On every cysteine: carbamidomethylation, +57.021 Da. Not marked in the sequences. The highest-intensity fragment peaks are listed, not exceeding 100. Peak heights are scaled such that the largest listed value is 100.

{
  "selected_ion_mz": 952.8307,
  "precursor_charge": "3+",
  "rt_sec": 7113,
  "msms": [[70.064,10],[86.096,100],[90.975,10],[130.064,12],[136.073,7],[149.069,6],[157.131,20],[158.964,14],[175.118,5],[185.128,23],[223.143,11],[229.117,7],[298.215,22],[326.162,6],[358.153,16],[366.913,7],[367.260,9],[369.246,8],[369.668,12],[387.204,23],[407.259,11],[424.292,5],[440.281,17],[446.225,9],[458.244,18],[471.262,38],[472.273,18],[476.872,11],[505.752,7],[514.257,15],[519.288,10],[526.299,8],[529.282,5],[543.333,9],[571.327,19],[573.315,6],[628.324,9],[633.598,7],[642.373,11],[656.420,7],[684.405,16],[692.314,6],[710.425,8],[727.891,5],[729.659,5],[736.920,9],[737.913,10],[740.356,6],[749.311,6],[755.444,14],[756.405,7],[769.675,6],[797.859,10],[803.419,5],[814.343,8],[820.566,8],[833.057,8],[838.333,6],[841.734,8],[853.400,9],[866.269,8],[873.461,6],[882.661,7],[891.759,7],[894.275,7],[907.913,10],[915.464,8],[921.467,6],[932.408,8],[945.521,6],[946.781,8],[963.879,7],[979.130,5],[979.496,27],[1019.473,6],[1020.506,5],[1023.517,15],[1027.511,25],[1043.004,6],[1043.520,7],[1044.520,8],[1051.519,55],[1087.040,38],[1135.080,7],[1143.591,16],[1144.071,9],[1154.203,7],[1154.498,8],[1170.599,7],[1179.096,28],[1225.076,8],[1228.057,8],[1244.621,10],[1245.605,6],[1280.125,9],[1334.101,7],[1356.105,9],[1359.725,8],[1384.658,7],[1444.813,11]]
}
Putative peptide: LALAMALAGSPDLLILDEPSSGLDPAGAR and a sodium ion in place of a proton (+21.982 Da), position not fixed by the fragments [good, 90%]
Observed mass: 2855.470 Da
Fragment annotation:
imm P	70.06
imm L/I	86.10
a(2)	157.13
y(1)	175.12
b(2)	185.13
internal LD	229.12
b(3)	298.22
b(4)	369.25
internal ALAM	387.20
y(5)	471.26
y(11)-NH3²⁺	505.75
y(11)²⁺	514.26
a(6)	543.33
b(6)	571.33
b(7)	684.41
b(8)	755.44
y(8)	756.41
y(19)²⁺	979.50
y(11)	1027.51
y(21)-NH3²⁺	1043.00
y(21)²⁺	1051.52
y(22)²⁺	1087.04
y(23)-NH3²⁺	1135.08
y(23)²⁺	1143.59
y(24)-NH3²⁺	1170.60
y(24)²⁺	1179.10
y(25)²⁺	1244.62
y(26)²⁺	1280.13
b(14)	1359.73
y(14)	1384.66

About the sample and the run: The sample was sourced from Haloferax mediterranei ATCC 33500. Conditions of this sample: strain: R-4 (ATCC 33500); material: membrane fraction (detergent micelles); genotype: wild type; treatment: anaerobic with 50 mM nitrate (denitrifying); time: 6 days anaerobic incubation; medium: 20% salt water with 0.5% yeast extract; extract: Triton X-100 solubilised membrane proteins; method: reversed-phase peptide LC, positive ESI QTOF, Auto MS/MS. Digested with trypsin. Peptide fragmentation: CID.